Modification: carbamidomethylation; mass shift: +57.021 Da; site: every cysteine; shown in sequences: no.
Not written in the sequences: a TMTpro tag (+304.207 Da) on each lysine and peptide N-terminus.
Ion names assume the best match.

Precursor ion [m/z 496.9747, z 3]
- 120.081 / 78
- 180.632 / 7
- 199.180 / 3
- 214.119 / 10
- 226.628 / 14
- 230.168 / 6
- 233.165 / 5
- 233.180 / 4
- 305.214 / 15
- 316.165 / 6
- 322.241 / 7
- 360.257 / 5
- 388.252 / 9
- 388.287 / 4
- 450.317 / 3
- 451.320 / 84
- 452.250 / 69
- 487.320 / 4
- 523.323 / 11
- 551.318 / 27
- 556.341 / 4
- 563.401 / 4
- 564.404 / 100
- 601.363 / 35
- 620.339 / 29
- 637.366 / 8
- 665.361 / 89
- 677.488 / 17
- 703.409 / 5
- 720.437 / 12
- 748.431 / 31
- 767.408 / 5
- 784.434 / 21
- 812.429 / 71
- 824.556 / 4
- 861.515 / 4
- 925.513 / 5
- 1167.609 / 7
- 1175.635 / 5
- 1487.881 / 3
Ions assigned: 451.320 is y1+ +K, 564.404 is y2+ +L, 677.488 is y3+ +L, 824.556 is y4+ +F, 452.250 is b1+ +M(+15.99), 551.318 is b2+ +V, 665.361 is b3+ +N, 812.429 is b4+ +F, 925.513 is b5+ +L, 487.320 is b2-CH4SO+, 601.363 is b3-CH4SO+, 748.431 is b4-CH4SO+, 861.515 is b5-CH4SO+, 523.323 is a2+, 637.366 is a3+, 784.434 is a4+, 214.119 is internal VN, 120.081 is immonium F, 305.214 is cleaved tag
Plausible peptides: {"M(+15.99)VNFLLK": "secure"}
Error: -0.6 ppm; Share of listed intensity explained: 83%; Precursor neutral mass: 1487.902 Da; Order not shown by the fragments: none

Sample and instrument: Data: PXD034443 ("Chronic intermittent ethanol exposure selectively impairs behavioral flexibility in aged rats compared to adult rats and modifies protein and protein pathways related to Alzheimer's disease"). Material from Rattus norvegicus was analysed. Sample details: material: hippocampus; time: aged (70 weeks old at start); tmt mix: ethanol gavage and water gavage rats; fraction: 21. Digestion enzyme: trypsin. Mass spectrometer used: Q Exactive HF.